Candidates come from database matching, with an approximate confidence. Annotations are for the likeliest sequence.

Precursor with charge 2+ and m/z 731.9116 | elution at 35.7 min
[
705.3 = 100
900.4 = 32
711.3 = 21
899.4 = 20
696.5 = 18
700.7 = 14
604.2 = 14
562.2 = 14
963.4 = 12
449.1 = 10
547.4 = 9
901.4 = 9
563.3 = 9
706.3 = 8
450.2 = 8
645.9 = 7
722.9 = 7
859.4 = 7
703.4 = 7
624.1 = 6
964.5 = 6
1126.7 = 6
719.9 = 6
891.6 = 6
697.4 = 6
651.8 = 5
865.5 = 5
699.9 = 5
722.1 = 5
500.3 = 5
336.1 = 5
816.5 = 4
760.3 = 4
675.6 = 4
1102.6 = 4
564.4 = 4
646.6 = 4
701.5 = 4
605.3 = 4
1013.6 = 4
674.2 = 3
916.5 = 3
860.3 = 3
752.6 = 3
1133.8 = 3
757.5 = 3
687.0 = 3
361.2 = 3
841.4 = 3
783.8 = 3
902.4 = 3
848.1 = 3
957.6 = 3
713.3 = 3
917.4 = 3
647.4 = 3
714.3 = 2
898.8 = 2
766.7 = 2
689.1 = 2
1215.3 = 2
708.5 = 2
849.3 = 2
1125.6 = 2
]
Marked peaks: 361.2 [y3 +ITK], 604.2 [y6 +GGE], 703.4 [y7 +V], 963.4 [y9 +FL], 500.3 [b5], 647.4 [b6 +F], 760.3 [b7 +L], 859.4 [b8 +V], 916.5 [b9 +G], 1102.6 [b11 +GE], 841.4 [b8-H2O], 899.4 [b9-NH3], 605.3 [y6 isotope], 860.3 [b8 isotope], 917.4 [b9 isotope], 964.5 [y9 isotope]
Proposed sequence: SEIGIFLVGGEITK
Reliability: 0.99
Modified residues: none
Calculated mass: 1461.8079 Da
Intensity explained: 20%
Protein match: DeoR/GlpR family DNA-binding transcription regulator (B2M23_18280, A0AAC9QX64)
Protein positions: 134-147
Organism: Eubacterium limosum
Measured neutral mass: 1461.809 Da
Order taken from the database: S1-I5, G10-E11, I12-K14

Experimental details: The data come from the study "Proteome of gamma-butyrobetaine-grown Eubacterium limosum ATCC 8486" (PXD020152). Biological source: Eubacterium limosum. Recorded for this sample: strain: ATCC 8486; genome: CP019962.1; material: cells; treatment: gamma-butyrobetaine as growth substrate; dose: 50 mM; medium: defined anaerobic low salt medium. enzyme=trypsin. Acquisition instrument: Orbitrap Fusion. Fragment masses are of low resolution, good to about 0.5 m/z.